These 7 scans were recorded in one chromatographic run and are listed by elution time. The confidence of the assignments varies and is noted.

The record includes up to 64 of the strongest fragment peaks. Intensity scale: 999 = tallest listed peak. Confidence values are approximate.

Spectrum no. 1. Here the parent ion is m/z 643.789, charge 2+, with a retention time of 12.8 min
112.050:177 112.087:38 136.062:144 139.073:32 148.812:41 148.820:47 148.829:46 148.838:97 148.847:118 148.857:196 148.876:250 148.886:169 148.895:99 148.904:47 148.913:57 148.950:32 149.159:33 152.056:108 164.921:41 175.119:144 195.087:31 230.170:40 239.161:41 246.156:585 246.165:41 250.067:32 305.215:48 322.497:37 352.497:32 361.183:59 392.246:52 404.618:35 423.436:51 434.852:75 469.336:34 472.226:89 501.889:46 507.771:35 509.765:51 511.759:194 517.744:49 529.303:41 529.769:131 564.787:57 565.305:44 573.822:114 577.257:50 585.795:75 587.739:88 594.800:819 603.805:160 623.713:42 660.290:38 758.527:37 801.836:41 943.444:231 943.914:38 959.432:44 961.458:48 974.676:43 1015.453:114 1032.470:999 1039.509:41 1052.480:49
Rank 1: [+304.2071]-SHT[+79.9663]SEDAR
Chance of being right: 95%
Calculated monoisotopic mass: 1285.5624 Da; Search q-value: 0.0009; Neutral mass: 1285.563 Da
Identified fragments: 594.800 [parent-H3PO4 2+] | 246.156 [y2] | 943.444 [b6-H3PO4] | 175.119 [y1] | 472.226 [b6-H3PO4 2+] | 361.183 [y3] | 392.246 [b1] | 577.257 [y5] | 305.215 [cleaved tag] | 529.303 [b2] | 112.087 [imm R-NH3] | 660.290 [y6-H3PO4]

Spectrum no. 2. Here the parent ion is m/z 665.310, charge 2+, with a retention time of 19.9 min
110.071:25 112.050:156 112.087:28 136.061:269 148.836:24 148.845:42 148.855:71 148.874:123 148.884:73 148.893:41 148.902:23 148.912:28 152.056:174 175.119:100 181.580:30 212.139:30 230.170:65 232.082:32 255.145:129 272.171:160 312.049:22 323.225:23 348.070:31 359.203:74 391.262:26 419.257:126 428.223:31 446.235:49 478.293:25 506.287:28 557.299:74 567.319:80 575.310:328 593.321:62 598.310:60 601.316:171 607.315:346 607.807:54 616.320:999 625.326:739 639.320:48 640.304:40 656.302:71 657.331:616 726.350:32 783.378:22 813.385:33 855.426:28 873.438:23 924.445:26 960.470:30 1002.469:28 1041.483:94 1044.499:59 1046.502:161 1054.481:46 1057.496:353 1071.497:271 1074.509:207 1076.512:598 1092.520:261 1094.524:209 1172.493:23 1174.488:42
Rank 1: [+304.2071]-NSS[+79.9663]PNSSPR
Chance of being right: 99%
Calculated monoisotopic mass: 1328.6046 Da; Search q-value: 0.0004; Neutral mass: 1328.605 Da
Identified fragments: 616.320 [parent-H3PO4 2+] | 657.331 [y6] | 575.310 [b3-H3PO4] | 272.171 [y2] | 255.145 [y2-NH3] | 419.257 [b1] | 175.119 [y1] | 359.203 [y3] | 656.302 [parent-H2O 2+] | 446.235 [y4] | 639.320 [y6-H2O] | 640.304 [y6-NH3] | 813.385 [y8-H3PO4] | 726.350 [y7-H3PO4] | 428.223 [y4-H2O] | 960.470 [b7-H3PO4] | 112.087 [imm R-NH3] | 506.287 [b2] | 391.262 [a1] | 478.293 [a2] | 873.438 [b6-H3PO4]

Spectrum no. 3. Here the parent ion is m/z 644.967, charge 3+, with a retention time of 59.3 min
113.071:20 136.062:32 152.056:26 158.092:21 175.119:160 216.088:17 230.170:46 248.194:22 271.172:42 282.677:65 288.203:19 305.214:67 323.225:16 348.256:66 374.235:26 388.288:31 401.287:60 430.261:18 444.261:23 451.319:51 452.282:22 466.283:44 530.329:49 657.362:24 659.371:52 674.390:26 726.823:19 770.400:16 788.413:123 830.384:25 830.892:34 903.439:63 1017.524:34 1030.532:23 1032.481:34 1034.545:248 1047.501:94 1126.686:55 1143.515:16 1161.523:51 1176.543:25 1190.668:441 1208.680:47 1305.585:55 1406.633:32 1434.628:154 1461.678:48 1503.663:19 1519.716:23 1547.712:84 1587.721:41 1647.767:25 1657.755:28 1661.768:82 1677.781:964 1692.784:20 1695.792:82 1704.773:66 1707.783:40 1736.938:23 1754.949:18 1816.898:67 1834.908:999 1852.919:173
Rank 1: [+304.2071]-S[+79.9663]SGREEDEEELLR
Chance of being right: 90%
Close rivals: [+304.2071]-SS[+79.9663]GREEDEEELLR (10%)
These differ only in where the modification sits.
Calculated monoisotopic mass: 1931.8798 Da; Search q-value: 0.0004; Neutral mass: 1931.879 Da
Identified fragments under the best match: 175.119 [y1] | 1434.628 [b10-H3PO4] | 788.413 [y6] | 1047.501 [b7-H3PO4] | 1547.712 [b11-H3PO4] | 305.214 [cleaved tag] | 903.439 [y7] | 401.287 [y3] | 1305.585 [b9-H3PO4] | 659.371 [y5] | 1161.523 [y9] | 530.329 [y4] | 1461.678 [y12] | 271.172 [y2-NH3] | 1032.481 [y8] | 674.390 [b4-H3PO4] | 1176.543 [b8-H3PO4] | 158.092 [y1-NH3] | 288.203 [y2] | 1143.515 [y9-H2O] | 770.400 [y6-H2O]

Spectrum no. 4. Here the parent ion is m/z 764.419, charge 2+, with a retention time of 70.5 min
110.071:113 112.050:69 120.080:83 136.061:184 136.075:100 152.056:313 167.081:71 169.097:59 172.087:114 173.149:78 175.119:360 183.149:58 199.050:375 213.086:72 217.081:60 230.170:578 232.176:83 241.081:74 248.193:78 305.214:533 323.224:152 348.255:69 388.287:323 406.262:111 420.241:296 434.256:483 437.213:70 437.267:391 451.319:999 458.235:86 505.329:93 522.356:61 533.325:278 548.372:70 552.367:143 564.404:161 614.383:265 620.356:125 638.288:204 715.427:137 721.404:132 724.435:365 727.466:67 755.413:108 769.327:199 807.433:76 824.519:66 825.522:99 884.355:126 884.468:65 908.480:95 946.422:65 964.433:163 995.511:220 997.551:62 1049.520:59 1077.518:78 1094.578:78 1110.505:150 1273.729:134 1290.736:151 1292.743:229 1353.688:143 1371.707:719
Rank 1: [+304.2071]-EVSTY[+79.9663]IK[+304.2071]
Chance of being right: 99%
Calculated monoisotopic mass: 1526.8243 Da; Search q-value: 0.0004; Neutral mass: 1526.823 Da
Identified fragments: 451.319 [y1] | 305.214 [cleaved tag] | 434.256 [b1] | 533.325 [b2] | 995.511 [y5] | 964.433 [b5] | 564.404 [y2] | 715.427 [parent-H3PO4 2+] | 721.404 [b4] | 620.356 [b3] | 406.262 [a1] | 755.413 [parent-H2O 2+] | 136.075 [imm Y] | 908.480 [y4] | 505.329 [a2] | 1094.578 [y6] | 1077.518 [b6] | 807.433 [y3] | 946.422 [b5-H2O] | 1049.520 [a6]

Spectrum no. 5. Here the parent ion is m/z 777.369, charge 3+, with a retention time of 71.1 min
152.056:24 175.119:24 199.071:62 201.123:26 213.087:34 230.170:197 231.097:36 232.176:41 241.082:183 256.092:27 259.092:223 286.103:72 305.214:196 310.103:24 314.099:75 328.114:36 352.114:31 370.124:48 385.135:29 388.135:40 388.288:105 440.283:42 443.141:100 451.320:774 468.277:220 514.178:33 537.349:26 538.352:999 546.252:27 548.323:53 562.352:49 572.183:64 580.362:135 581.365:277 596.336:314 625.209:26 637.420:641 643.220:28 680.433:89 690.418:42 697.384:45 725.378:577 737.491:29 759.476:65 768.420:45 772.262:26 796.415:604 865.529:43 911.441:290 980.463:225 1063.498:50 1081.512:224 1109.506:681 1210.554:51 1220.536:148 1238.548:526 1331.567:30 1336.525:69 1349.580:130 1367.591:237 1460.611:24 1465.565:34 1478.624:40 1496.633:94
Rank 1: [+304.2071]-YQEADS[+79.9663]EEEEVVSK[+304.2071]
Chance of being right: 99%
Calculated monoisotopic mass: 2329.0860 Da; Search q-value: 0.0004; Neutral mass: 2329.085 Da
Identified fragments: 538.352 [y2] | 451.320 [y1] | 1109.506 [b7-H3PO4] | 637.420 [y3] | 796.415 [b4] | 725.378 [b3] | 1238.548 [b8-H3PO4] | 596.336 [b2] | 911.441 [b5] | 1367.591 [b9-H3PO4] | 980.463 [b6-H3PO4] | 259.092 [int(EE)] | 468.277 [b1] | 305.214 [cleaved tag] | 241.082 [int(EE-H2O)] | 1496.633 [b10-H3PO4] | 1336.525 [b8] | 370.124 [int(EEE-H2O)] | 768.420 [a4] | 697.384 [a3] | 865.529 [y5] | 440.283 [a1] | 388.135 [int(EEE)] | 231.097 [int(EE-CO)] | 1465.565 [b9]

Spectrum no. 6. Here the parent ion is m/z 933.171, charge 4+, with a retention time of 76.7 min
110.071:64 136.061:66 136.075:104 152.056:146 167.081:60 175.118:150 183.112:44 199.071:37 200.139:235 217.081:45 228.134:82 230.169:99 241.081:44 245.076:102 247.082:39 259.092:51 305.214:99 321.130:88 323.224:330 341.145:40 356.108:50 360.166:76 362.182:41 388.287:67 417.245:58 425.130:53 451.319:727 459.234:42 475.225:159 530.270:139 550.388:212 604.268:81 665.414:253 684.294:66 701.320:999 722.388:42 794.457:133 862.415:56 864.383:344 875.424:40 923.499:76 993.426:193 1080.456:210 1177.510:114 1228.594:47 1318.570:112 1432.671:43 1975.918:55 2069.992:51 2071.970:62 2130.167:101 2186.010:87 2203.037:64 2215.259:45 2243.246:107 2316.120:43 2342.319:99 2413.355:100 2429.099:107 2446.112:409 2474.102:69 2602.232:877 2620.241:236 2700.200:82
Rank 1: [+304.2071]-NLNNS[+79.9663]NLFSPVNHDSEDLASPSEYPENGER
Chance of being right: 35%
Close rivals: [+304.2071]-NLNNSNLFS[+79.9663]PVNHDSEDLASPSEYPENGER (30%); [+304.2071]-NLNNSNLFSPVNHDSEDLAS[+79.9663]PSEYPENGER (20%)
These differ only in where the modification sits.
Neutral mass: 3728.655 Da
Identified fragments under the best match: 701.320 [y6] | 864.383 [y7] | 1080.456 [y9] | 993.426 [y8] | 475.225 [y4] | 175.118 [y1] | 1177.510 [y10] | 136.075 [imm Y] | 305.214 [cleaved tag] | 604.268 [y5] | 684.294 [y6-NH3] | 110.071 [imm H] | 341.145 [int(PEN)]

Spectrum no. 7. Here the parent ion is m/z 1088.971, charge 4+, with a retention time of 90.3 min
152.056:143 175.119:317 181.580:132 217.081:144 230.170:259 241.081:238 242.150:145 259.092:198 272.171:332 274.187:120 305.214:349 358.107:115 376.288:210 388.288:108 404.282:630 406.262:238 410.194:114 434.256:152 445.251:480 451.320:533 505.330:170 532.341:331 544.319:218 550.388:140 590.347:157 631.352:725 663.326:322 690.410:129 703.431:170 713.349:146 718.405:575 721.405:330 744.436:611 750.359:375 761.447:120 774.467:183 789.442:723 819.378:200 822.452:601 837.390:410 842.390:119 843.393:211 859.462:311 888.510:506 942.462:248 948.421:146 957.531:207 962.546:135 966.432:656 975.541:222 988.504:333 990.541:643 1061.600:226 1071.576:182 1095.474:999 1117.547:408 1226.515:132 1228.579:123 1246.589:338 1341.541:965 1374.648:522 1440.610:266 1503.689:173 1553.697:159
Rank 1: [+304.2071]-ENDSSEEMDVLQASS[+79.9663]PVSDDTTQEGAEEEDISVGNVR
Chance of being right: 60%
Close rivals: [+304.2071]-ENDSSEEMDVLQAS[+79.9663]SPVSDDTTQEGAEEEDISVGNVR (15%); [+304.2071]-ENDSSEEMDVLQASSPVS[+79.9663]DDTTQEGAEEEDISVGNVR (15%); [+304.2071]-ENDSSEEMDVLQASSPVSDDT[+79.9663]TQEGAEEEDISVGNVR (5%)
These differ only in where the modification sits.
Neutral mass: 4351.855 Da
Identified fragments under the best match: 1095.474 [b7] | 1341.541 [b9] | 631.352 [y6] | 966.432 [b6] | 744.436 [y7] | 1374.648 [y13] | 445.251 [y4] | 837.390 [b5] | 1117.547 [y10] | 750.359 [b4] | 305.214 [cleaved tag] | 1246.589 [y11] | 988.504 [y9] | 663.326 [b3] | 175.119 [y1] | 859.462 [y8] | 1440.610 [b10] | 241.081 [int(EE-H2O)] | 406.262 [a1] | 544.319 [y5] | 819.378 [b5-H2O] | 259.092 [int(EE)] | 1503.689 [y14] | 1553.697 [b11] | 434.256 [b1] | 948.421 [b6-H2O] | 242.150 [int(LQ)] | 217.081 [int(SE)] | 1226.515 [b8] | 1228.579 [y11-H2O] | 274.187 [y2]

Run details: The sample was obtained from Mus musculus. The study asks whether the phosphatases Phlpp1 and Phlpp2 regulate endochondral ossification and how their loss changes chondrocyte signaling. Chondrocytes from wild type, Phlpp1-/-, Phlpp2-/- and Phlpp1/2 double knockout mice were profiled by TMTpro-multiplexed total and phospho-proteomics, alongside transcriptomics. Sample conditions: material: chondrocytes; extract: phosphopeptide enriched (Fe-NTA); fraction: 07. Digestion: trypsin. The data come from Orbitrap Fusion Lumos.